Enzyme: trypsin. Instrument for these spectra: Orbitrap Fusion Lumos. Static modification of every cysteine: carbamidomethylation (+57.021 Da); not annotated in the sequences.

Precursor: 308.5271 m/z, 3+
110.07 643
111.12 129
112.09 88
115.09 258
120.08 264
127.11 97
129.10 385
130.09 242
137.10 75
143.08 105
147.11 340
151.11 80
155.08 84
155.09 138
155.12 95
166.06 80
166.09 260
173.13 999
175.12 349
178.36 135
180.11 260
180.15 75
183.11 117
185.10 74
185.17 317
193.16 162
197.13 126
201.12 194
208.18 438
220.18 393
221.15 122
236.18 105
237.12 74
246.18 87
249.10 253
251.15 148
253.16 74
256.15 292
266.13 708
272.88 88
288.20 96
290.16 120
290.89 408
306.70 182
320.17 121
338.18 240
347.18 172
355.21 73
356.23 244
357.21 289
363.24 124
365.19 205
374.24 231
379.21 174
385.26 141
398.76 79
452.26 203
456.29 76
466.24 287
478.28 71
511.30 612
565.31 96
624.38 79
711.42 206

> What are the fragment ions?
147.11	y1 +K
246.18	y2 +V
374.24	y3 +Q
511.30	y4 +H
256.15	y4 2+
624.38	y5 +I
711.42	y6 +S
129.10	y1-H2O
130.09	y1-NH3
356.23	y3-H2O
357.21	y3-NH3
185.17	a2
320.17	int(SIH-H2O)
338.18	int(SIH)
365.19	int(HQV)
379.21	int(IHQ)
466.24	int(SIHQ)
478.28	int(IHQV)
110.07	H immonium

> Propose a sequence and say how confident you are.
VLSIHQVK - 99%

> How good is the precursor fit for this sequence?
The calculated m/z comes out at 308.5273, for an error of -0.6 ppm.